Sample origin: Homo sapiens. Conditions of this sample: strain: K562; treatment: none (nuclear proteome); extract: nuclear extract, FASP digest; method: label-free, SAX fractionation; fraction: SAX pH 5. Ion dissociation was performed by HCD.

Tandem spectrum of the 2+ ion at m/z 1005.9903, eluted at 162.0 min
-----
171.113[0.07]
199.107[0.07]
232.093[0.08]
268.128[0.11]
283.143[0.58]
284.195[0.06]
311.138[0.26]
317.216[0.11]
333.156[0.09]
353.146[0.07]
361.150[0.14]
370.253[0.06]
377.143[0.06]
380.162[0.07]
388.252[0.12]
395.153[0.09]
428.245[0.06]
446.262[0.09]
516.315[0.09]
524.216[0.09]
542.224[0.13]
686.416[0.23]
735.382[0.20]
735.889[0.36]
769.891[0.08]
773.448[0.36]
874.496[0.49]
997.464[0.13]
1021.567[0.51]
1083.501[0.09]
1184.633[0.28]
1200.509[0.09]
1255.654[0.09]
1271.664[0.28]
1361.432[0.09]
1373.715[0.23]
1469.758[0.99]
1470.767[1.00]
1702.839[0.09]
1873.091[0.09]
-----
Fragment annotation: 171.11 (internal GL) | 199.11 (internal PT) | 232.09 (internal SGS) | 283.14 (a2) | 311.14 (b2) | 317.22 (y3) | 380.16 (b3-H2O) | 388.25 (y4) | 395.15 (internal YSGS) | 516.32 (y5) | 524.22 (b5-H2O) | 542.22 (b5) | 686.42 (y7) | 735.38 (y14^2) | 769.89 (y15-H2O^2) | 773.45 (y8) | 874.50 (y9) | 997.46 (p-NH3^2) | 1021.57 (y10) | 1184.63 (y11) | 1271.66 (y12) | 1469.76 (y14) | 1470.77 (y14 13C)
Possible identities:
* FYSGSPTSYFTSGLQAGLK: 0.99
Formula: C93H135N21O29; Calculated monoisotopic mass: 2009.9735 Da; Error: -3.7 ppm; Bonds covered: 11 of 18; Neutral mass: 2009.966 Da; Stretches of unproven order: F1-Y2, S3-S5, P6-T7, G13-L14, G17-K19